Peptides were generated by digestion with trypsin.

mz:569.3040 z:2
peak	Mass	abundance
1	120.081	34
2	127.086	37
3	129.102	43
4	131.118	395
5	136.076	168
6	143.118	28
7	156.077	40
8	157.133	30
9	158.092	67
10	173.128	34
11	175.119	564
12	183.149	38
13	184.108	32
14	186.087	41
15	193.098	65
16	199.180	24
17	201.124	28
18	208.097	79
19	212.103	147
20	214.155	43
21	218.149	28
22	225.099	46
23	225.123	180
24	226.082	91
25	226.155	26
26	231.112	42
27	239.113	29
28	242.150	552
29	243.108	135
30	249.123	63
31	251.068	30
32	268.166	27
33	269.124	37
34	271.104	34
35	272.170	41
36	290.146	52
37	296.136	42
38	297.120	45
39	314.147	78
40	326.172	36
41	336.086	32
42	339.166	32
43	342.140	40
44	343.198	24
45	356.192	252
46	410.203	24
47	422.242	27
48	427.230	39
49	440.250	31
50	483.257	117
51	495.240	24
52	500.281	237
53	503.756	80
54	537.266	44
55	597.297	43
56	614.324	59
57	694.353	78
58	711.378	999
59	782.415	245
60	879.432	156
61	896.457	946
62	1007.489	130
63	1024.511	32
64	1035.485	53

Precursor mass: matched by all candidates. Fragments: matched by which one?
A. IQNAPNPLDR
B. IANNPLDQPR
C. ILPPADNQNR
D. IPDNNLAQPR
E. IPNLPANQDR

Option A: IQNAPNPLDR. Tally of matched b and y ions: 11 for A, 3 for B, 2 for C, 4 for D and 3 for E.

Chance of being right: 0.99
Peak assignments: y6 (711.378); y8 (896.457); y1 (175.119); b2 (242.150); b3 (356.192); y7 (782.415); y4 (500.281); b2-17 (225.123); y8-17 (879.432); int(PN) (212.103); int(QN) (243.108); y9-17 (1007.489); y4-17 (483.257); y9-18(2+) (503.756); int(QNA) (314.147); y6-17 (694.353); y1-17 (158.092); y5 (614.324); y2 (290.146); int(PNPLD) (537.266); y5-17 (597.297); a2 (214.155); int(NA) (186.087); b4 (427.230); int(PLD) (326.172); b3-17 (339.166); int(PN-28) (184.108); y9 (1024.511); int(PNPL) (422.242); b4-17 (410.203)